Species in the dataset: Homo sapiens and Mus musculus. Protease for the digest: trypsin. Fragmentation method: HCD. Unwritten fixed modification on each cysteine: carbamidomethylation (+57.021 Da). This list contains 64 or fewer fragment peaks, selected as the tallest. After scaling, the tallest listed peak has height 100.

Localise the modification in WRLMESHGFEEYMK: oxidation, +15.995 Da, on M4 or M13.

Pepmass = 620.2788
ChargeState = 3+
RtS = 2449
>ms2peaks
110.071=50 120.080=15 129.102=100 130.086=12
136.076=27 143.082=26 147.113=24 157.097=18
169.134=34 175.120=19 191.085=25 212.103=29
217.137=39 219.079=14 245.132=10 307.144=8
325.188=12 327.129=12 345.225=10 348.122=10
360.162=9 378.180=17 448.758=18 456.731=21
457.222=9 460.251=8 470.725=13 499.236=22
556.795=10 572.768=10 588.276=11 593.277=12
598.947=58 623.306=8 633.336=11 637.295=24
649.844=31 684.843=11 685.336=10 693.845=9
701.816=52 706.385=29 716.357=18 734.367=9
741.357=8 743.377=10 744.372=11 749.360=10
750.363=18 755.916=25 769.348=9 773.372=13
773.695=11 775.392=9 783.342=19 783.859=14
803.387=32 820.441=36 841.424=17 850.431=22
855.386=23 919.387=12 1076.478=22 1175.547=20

The modification lies on M13, hence WRLMESHGFEEYM(ox)K. A modification at M13 accounts for b10^2+ at 637.295, b11^2+ at 701.816 and b6 at 803.387, whereas one at M4 does not.

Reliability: 99%
Assigned peaks: 147.11 -> y1 +K, 919.39 -> y7, 716.36 -> b5, 803.39 -> b6 +S, 470.73 -> b7^2+ +H, 499.24 -> b8^2+ +G, 572.77 -> b9^2+ +F, 637.30 -> b10^2+ +E, 701.82 -> b11^2+ +E, 783.34 -> b12^2+ +Y, 129.10 -> y1-H2O, 130.09 -> y1-NH3, 855.39 -> y7-CH4SO, 775.39 -> a6, 598.95 -> precursor-CH4SO^3+, 348.12 -> MES internal, 110.07 -> imm H, 120.08 -> imm F, 136.08 -> imm Y